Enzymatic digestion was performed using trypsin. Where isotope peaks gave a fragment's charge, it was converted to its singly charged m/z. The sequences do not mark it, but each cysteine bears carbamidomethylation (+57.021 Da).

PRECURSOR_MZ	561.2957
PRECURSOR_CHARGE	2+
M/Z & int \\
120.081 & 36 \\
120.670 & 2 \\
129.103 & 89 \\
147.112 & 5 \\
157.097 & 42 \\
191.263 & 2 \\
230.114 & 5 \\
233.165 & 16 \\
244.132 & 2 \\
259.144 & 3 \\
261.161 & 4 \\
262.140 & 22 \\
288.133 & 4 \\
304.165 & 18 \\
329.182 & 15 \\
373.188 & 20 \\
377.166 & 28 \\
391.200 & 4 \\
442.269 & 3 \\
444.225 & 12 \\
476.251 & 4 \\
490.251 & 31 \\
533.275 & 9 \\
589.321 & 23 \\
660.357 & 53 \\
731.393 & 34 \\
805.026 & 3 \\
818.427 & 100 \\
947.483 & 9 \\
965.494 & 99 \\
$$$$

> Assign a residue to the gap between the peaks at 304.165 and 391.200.
The gap is 87.035, which matches serine (S), residue mass 87.032.

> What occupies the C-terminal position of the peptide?
Lysine (K)

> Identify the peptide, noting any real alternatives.
(+43.01)-IFSAAVIDDK
Assignment confidence: very likely
Alternative assignments: nothing close

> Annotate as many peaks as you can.
147.112 y1+, 262.140 y2+, 377.166 y3+, 490.251 y4+, 589.321 y5+, 660.357 y6+, 731.393 y7+, 818.427 y8+, 965.494 y9+, 157.097 b1+, 304.165 b2+, 391.200 b3+, 533.275 b5+, 244.132 y2-H2O+, 947.483 y9-H2O+, 373.188 b3-H2O+, 444.225 b4-H2O+, 129.103 a1+, 230.114 int(SAA), 329.182 int(SAAV), 120.081 F immonium

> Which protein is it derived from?
Multifunctional fusion protein (LOC113493698, A0A7E5VGP8, Trichoplusia ni), residues 388 to 397.

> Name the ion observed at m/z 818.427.
m/z: 818.427 | Ion: y8+ | Description: the last 8 residues (SAAVIDDK), charge 1+

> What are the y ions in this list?
y1, y2, y3, y4, y5, y6, y7, y8 and y9.

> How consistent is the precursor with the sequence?
Calculated m/z: 561.2955; error: +0.4 ppm.